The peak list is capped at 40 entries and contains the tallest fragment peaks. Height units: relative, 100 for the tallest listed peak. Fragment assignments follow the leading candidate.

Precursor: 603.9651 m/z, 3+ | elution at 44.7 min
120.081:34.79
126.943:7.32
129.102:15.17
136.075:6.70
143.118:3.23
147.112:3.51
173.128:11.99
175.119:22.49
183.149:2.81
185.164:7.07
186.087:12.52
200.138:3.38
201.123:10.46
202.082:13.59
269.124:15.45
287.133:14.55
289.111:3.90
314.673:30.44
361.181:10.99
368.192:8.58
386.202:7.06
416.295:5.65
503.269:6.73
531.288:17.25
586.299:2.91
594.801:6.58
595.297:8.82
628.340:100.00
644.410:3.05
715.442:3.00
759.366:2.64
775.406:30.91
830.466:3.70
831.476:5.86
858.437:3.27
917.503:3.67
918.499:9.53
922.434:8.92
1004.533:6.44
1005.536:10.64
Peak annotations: [(175.119, "y1 +R"), (361.181, "y3 +AD"), (531.288, "y5 +GI"), (628.340, "y6 +P"), (314.673, "y6(2+)"), (775.406, "y7 +F"), (922.434, "y8 +M[+15.9949]"), (186.087, "b2 +AN"), (287.133, "b3 +T"), (386.202, "b4 +V"), (269.124, "b3-18"), (368.192, "b4-18"), (173.128, "int(TV-28)"), (201.123, "int(TV)"), (202.082, "int(SGG)"), (289.111, "int(SGGS)"), (120.081, "F immonium")]
Candidate sequences:
1. ANTVLSGGSTM[+15.9949]FPGIADR (prob. 99%)
PTMs: oxidation on M11; Backbone bonds with an ion: 9 of 17; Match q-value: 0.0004; Cleavage: one end was not made by the enzyme; Stretches of unproven order: A1-N2, L5-T10, G14-I15, A16-D17

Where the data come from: Digestion of the proteins employed trypsin. Fragmentation = HCD.